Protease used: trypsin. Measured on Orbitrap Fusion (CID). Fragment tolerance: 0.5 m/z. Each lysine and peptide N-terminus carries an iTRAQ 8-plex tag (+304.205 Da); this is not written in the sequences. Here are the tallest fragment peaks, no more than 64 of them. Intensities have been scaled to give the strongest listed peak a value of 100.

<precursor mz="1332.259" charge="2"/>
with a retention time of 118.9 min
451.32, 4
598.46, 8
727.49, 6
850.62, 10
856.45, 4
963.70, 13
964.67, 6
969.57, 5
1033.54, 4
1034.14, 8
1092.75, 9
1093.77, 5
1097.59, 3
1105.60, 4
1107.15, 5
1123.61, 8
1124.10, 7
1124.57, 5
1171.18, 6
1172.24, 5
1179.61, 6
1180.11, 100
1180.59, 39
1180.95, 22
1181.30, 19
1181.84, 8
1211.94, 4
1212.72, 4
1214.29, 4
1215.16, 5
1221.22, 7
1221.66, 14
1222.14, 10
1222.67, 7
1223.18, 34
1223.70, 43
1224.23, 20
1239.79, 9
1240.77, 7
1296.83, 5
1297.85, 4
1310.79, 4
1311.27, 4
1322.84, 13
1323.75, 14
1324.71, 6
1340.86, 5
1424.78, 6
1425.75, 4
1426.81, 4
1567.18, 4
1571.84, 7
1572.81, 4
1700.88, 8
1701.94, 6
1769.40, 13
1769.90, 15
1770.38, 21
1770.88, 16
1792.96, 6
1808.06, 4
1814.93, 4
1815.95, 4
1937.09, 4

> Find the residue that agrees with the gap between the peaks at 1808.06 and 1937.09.
Gap 129.03: glutamate (E), residue mass 129.04.

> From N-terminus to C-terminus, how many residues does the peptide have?
14 residues.

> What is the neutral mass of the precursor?
Multiplying (m/z − 1.00728) by 2 gives a neutral mass of 2662.503 Da.

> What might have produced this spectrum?
  IKIEFTPEQIEEFK (confident)

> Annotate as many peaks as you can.
b5-H2O = 1221.66, b3 = 963.70, b6-H2O = 1322.84, b2 = 850.62, b5 = 1239.79, b4 = 1092.75, y13²⁺ = 1123.61, y2 = 598.46, y11 = 1700.88, b5 isotope = 1240.77, y10 = 1571.84, y11 isotope = 1701.94, y3 = 727.49, y9 = 1424.78, b3 isotope = 964.67, b6 = 1340.86, b4 isotope = 1093.77, y5 = 969.57, b13²⁺ = 1107.15, y1 = 451.32, y4 = 856.45, y10 isotope = 1572.81, y9 isotope = 1425.75, a5 = 1211.94, b10 = 1808.06, b11 = 1937.09, y6 = 1097.59

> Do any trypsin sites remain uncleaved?
1 missed, following K2.

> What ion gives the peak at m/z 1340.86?
mz=1340.86; ion=b6; description=the first 6 residues (IKIEFT), charge 1+

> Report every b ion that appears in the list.
b2, b3, b4, b5, b6, b10, b11 and b13.

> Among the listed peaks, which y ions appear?
y1, y2, y3, y4, y5, y6, y9, y10, y11 and y13.